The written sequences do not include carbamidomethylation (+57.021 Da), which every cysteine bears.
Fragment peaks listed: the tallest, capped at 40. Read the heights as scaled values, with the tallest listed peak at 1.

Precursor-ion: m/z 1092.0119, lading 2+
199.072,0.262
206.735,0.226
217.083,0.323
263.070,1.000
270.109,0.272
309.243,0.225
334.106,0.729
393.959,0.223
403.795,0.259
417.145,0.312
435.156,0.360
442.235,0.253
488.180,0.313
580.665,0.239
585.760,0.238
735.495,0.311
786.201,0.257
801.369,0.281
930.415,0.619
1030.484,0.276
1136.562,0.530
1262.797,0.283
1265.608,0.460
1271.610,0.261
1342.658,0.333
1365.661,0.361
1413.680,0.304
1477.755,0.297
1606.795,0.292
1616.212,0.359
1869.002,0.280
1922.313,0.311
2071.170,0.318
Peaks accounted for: 1136.562 [y10+], 1265.608 [y11+ +E], 1477.755 [y13+ +LV], 1606.795 [y14+ +E], 263.070 [b2+ +M(ox)D], 334.106 [b3+ +A], 435.156 [b4+ +T], 199.072 [b2-CH4SO+], 270.109 [b3-CH4SO+], 417.145 [b4-H2O+], 488.180 [b5-H2O+], 217.083 [int. DT]
Proposed sequence: M(ox)DATAAELVEERDTALDFLG (prob. 0.90)
PTMs: oxidation on M1 | Molecular formula: C92H147N23O36S | Theoretical neutral mass: 2182.0100 Da | Mass error: -0.3 ppm | Explained intensity: 45% | Bonds covered: 7 of 19 | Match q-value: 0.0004 | Source protein: Malate dehydrogenase (MDH1, A0A671TE49) | Protein positions: 331-350 | Measured neutral mass: 2182.009 Da | Peptide ends: one end was not made by the enzyme | Order taken from the database: M1-D2, L8-V9, E11-G20

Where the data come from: Organism of origin: Sparus aurata. Conditions of this sample: material: liver; trial: hypoxia; time: 48 h. Digest: trypsin. Mass spectrometer used: Q Exactive.